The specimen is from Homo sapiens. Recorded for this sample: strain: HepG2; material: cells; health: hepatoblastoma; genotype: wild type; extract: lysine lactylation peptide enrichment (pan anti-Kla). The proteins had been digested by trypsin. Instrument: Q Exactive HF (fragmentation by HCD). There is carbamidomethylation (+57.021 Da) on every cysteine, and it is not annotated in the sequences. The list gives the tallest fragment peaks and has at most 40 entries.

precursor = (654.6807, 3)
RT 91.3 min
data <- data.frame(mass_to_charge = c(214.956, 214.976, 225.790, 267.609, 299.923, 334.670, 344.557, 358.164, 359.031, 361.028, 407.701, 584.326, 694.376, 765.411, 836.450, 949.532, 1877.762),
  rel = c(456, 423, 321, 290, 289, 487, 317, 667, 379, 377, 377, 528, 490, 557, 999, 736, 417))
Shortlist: {"IEDLSQQAQLAAAEK(+72.02)FK": "35%"}
Observed mass: 1961.020 Da
Peak annotations: 358.164 (b3) | 694.376 (y5) | 765.411 (y6) | 836.450 (y7) | 949.532 (y8)